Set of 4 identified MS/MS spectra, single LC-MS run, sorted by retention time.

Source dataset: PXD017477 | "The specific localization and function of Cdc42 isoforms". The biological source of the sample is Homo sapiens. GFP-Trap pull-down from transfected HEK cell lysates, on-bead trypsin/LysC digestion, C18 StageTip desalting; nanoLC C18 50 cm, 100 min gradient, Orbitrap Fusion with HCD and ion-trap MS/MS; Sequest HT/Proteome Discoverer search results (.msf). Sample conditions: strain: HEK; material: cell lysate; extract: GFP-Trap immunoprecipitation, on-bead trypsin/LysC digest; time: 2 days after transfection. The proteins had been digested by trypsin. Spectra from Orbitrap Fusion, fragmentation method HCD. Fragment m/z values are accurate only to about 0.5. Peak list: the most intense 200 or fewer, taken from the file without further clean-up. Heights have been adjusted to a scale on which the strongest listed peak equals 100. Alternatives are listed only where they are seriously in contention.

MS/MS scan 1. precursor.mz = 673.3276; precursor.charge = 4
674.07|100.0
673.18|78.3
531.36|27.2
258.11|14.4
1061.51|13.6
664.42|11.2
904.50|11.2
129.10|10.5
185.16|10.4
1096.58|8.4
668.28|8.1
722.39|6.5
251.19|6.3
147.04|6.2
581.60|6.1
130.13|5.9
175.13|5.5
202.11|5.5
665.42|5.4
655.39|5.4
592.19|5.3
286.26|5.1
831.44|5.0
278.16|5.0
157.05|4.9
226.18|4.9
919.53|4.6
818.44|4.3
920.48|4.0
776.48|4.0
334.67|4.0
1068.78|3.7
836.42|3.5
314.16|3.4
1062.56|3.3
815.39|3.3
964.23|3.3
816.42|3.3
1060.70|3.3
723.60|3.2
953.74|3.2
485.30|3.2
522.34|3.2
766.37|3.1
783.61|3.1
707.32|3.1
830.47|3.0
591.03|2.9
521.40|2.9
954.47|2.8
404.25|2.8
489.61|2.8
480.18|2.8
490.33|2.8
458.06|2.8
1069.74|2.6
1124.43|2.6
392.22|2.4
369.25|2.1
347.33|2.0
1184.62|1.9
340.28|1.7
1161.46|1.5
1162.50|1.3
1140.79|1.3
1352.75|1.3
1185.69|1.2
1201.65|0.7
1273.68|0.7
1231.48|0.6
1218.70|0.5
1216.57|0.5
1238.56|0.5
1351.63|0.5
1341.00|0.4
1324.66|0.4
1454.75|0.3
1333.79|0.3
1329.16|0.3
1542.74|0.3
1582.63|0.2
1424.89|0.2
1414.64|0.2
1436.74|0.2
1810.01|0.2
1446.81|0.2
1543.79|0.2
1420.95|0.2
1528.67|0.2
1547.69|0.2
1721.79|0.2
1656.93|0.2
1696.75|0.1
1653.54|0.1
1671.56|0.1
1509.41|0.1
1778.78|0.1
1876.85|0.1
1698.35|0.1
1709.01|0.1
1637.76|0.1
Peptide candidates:
  KQWKGPDDILLGMFYDTDDASFK [98%]
Matched peaks: y1 at 147.04, y7²⁺ at 392.22, y9 at 1061.51, y9²⁺ at 531.36, y19²⁺ at 1060.70, y20²⁺ at 1124.43, b4²⁺ at 286.26, b9 at 1068.78, b14²⁺ at 815.39, b16²⁺ at 954.47, y7-NH3 at 766.37, b6-H2O at 707.32, b2²⁺ or y1-H2O at 129.10, y6-H2O or b17-H2O³⁺ at 664.42, b9 iso1 at 1069.74

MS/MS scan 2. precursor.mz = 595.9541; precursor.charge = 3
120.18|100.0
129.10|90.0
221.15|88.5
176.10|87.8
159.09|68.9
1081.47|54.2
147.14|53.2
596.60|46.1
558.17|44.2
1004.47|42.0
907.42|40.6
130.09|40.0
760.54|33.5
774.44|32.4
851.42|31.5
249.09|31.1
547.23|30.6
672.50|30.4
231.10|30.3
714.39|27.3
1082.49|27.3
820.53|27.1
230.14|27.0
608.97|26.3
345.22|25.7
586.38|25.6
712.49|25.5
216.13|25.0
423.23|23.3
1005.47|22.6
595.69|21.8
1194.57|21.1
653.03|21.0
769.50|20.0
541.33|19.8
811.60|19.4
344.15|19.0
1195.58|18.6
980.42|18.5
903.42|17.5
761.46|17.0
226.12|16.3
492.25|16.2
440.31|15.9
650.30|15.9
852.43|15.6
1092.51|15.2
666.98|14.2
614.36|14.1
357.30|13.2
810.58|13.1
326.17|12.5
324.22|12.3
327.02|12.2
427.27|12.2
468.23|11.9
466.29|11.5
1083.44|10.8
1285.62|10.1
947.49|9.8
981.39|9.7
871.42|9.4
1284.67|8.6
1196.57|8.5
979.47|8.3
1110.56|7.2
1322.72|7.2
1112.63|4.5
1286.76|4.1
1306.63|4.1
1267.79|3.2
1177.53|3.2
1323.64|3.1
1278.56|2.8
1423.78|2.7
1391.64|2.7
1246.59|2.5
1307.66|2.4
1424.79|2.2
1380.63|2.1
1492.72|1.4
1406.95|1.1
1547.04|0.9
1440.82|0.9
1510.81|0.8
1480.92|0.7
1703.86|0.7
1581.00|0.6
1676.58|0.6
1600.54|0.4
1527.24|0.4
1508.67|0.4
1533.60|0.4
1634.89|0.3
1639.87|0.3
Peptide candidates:
  FTNTQITEHYSTCIK [90%]
Organism: Homo sapiens
Matched peaks: y1 at 147.14, y6 at 714.39, y7 at 851.42, y8 at 980.42, y9 at 1081.47, y9²⁺ at 541.33, y10 at 1194.57, y13²⁺ at 769.50, y14³⁺ at 547.23, b2 at 249.09, b8²⁺ at 468.23, b14²⁺ at 820.53, y1-H2O at 129.10, y10-NH3 at 1177.53, y13-H2O²⁺ at 760.54, b2-H2O at 231.10, a2 at 221.15, y3-H2O or b3-H2O at 345.22, b11-H2O²⁺ or y11-H2O²⁺ at 653.03, y12²⁺ or b12²⁺ at 712.49, b14-H2O²⁺ or y14-NH3²⁺ at 811.60, imm. F at 120.18, y7 iso1 at 852.43, y8 iso1 at 981.39, y9 iso1 at 1082.49, y10 iso1 at 1195.58

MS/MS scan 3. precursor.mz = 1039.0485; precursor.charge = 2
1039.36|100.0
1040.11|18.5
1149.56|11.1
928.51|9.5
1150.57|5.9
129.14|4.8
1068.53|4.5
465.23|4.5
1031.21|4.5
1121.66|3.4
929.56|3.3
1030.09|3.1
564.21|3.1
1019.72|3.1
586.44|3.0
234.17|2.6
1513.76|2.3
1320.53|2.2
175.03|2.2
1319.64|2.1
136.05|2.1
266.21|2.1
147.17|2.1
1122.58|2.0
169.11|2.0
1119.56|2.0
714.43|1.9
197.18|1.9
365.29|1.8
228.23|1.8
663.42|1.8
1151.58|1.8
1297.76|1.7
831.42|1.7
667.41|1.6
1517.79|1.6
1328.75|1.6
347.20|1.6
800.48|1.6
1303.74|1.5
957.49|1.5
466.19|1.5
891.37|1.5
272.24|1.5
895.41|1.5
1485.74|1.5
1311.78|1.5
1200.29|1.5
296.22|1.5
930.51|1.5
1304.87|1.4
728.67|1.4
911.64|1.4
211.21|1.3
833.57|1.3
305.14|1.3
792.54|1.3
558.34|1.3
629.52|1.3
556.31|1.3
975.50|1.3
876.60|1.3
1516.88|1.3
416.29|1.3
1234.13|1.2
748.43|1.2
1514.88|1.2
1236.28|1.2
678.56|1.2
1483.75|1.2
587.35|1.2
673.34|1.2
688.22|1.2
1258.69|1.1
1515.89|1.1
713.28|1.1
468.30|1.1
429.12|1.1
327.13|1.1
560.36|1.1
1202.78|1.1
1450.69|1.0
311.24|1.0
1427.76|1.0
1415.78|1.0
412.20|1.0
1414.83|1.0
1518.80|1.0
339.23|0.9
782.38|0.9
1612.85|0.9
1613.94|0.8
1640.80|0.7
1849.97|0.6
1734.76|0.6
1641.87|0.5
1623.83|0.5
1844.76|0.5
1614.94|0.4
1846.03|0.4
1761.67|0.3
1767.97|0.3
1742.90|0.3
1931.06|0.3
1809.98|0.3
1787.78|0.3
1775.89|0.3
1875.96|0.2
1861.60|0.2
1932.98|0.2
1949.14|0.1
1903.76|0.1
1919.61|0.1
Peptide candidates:
  ARPYLFSNSLPPAVVGCASK [90%]
Organism: Homo sapiens
Matched peaks: y1 at 147.17, y2 at 234.17, y3 at 305.14, y5 at 465.23, y6 at 564.21, y7 at 663.42, y9 at 831.42, y10 at 928.51, y18 at 1849.97, b2 at 228.23, b6 at 748.43, b10 at 1149.56, b13 at 1414.83, b14 at 1513.76, b15 at 1612.85, b19 at 1931.06, y1-H2O at 129.14, y17-H2O at 1734.76, b2-NH3 at 211.21, a10 at 1121.66, p-H2O²⁺ at 1030.09, imm. Y at 136.05, y5 iso1 at 466.19, y10 iso1 at 929.56, b10 iso1 at 1150.57, b13 iso1 at 1415.78, b14 iso1 at 1514.88, b15 iso1 at 1613.94

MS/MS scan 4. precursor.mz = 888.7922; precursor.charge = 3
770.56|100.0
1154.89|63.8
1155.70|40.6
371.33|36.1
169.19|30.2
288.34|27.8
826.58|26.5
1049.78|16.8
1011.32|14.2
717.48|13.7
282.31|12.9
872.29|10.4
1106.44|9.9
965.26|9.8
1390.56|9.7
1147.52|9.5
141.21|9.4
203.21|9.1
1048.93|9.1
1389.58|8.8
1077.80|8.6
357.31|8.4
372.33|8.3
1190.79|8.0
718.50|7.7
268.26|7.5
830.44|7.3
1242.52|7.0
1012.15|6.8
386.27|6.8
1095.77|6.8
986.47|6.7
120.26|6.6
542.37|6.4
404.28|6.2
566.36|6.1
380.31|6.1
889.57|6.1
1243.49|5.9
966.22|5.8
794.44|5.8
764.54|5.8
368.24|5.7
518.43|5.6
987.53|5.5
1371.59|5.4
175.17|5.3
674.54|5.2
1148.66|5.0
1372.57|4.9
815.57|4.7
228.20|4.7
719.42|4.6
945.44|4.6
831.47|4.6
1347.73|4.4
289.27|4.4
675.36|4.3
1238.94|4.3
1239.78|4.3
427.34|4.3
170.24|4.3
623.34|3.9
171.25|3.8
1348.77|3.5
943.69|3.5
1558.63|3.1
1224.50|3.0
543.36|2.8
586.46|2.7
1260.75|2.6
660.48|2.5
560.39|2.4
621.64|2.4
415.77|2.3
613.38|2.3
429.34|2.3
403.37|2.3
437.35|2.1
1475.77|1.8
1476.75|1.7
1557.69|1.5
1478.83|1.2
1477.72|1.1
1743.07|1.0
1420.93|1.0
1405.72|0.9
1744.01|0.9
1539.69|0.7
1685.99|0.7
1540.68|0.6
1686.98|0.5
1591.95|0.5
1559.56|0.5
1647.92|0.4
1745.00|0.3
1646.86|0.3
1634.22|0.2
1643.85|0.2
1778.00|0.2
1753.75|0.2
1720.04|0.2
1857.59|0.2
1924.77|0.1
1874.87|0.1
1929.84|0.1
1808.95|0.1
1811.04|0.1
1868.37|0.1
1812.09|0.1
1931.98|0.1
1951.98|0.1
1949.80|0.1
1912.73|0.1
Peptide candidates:
  TSPAPGGPAGEGPLQSLTCLIGEKDLR [90%]
Organism: Homo sapiens
Matched peaks: y1 at 175.17, y2 at 288.34, y3 at 403.37, y5 at 660.48, y6 at 717.48, y7 at 830.44, y8 at 943.69, y10 at 1147.52, y11 at 1260.75, y12 at 1347.73, y12²⁺ at 674.54, y15 at 1685.99, y16 at 1743.07, y16²⁺ at 872.29, y18²⁺ at 965.26, y20²⁺ at 1048.93, y21²⁺ at 1077.80, y22²⁺ at 1106.44, y23²⁺ at 1154.89, y23³⁺ at 770.56, y25²⁺ at 1238.94, y25³⁺ at 826.58, b4 at 357.31, y3-NH3 at 386.27, b3-H2O at 268.26, b14-H2O²⁺ at 586.46, y7 iso1 at 831.47, y10 iso1 at 1148.66, y12 iso1 at 1348.77, y15 iso1 at 1686.98, y16 iso1 at 1744.01